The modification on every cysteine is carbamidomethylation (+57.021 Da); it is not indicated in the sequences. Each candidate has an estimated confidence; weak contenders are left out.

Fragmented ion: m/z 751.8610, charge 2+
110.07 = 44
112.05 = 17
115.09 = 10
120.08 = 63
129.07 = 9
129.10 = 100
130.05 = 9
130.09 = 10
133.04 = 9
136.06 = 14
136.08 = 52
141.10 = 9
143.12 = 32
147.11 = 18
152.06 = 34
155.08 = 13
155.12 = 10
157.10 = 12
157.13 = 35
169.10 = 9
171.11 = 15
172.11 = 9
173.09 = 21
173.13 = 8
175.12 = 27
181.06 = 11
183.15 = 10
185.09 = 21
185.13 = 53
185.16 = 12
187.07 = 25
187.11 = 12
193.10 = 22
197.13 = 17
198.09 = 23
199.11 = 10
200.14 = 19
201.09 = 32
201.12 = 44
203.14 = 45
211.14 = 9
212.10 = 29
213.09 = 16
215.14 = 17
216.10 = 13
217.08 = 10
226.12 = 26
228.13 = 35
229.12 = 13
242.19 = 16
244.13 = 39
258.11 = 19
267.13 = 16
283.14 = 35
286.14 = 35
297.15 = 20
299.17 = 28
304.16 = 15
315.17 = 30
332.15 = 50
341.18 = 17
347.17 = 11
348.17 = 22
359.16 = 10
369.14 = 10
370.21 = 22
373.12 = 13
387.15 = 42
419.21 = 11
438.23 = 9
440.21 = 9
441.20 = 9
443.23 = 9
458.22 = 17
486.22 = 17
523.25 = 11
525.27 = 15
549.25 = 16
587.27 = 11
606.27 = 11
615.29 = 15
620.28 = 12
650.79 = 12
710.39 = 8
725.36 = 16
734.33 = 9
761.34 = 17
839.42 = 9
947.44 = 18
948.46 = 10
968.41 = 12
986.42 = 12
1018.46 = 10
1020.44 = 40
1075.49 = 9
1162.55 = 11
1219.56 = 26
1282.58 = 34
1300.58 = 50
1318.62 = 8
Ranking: {"DKAPGQLECETAIA": "likely"}
Observed mass: 1501.707 Da
Labelled peaks: 185.13 [y2-H2O] | 1300.58 [b12] | 203.14 [y2] | 244.13 [b2] | 1282.58 [b12-H2O] | 315.17 [b3] | 226.12 [b2-H2O] | 297.15 [b3-H2O] | 615.29 [b11++] | 650.79 [b12++] | 606.27 [b11-H2O++] | 839.42 [b8] | 133.04 [imm C(cam)] | 710.39 [b7]

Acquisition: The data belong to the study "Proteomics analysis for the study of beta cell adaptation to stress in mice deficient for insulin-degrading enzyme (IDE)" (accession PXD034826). Taxon: Mus musculus. Sample details: strain: NOD; material: pancreatic islets. The protein sample was treated with trypsin for digestion. Instrument = timsTOF. The software merged each recognised isotope cluster into one peak at charge 1.